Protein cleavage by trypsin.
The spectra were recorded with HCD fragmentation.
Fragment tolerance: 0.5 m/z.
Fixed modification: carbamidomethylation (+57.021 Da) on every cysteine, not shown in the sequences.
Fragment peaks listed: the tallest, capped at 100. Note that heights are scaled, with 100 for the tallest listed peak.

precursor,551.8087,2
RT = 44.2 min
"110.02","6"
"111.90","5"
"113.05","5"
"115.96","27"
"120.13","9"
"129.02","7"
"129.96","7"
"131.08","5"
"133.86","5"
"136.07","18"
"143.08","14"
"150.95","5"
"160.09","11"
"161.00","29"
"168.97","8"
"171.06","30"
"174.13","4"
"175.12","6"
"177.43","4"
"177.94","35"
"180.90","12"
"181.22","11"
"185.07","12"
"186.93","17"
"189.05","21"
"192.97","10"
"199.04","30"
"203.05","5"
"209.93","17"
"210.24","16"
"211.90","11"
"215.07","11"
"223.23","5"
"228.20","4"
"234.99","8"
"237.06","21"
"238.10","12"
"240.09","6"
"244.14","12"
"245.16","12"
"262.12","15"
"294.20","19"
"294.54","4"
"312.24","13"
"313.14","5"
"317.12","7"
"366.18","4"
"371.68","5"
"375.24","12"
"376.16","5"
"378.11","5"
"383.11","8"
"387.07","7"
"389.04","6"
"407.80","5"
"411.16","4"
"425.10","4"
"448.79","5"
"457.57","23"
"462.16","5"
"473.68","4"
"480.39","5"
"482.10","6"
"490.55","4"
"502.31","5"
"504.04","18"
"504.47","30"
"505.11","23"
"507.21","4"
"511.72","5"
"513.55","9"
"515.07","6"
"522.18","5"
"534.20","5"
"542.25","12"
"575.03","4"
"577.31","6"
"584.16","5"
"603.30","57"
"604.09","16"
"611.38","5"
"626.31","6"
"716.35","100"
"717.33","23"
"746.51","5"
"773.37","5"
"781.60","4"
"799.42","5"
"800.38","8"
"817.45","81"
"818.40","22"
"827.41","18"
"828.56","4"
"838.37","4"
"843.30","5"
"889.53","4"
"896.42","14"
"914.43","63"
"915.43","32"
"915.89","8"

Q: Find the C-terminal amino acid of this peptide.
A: Arginine, R.

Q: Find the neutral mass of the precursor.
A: From (m/z − 1.00728) × 2 we get 1101.603 Da.

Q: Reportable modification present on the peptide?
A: None to report.

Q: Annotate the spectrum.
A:
y1 +R	175.12
y2 +S	262.12
y3 +I	375.24
y5 +VE	603.30
y6 +L	716.35
y7 +T	817.45
y8 +P	914.43
b2 +ST	189.05
b4 +PT	387.07
y2-18	244.14
y7-18	799.42
y7-17	800.38
b2-18	171.06
a2	161.00
y6 iso1	717.33
y7 iso1	818.40
y8 iso1	915.43

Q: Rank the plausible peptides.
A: STPTLVEISR
Match probability: 0.99
Other possibilities: none

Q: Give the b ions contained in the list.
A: b2 and b4.

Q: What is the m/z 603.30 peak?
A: m/z 603.30, ion y5, the last 5 residues (VEISR), charge 1+.

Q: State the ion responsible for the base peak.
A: m/z 716.35, ion y6, the last 6 residues (LVEISR), charge 1+.

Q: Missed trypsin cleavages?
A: Zero.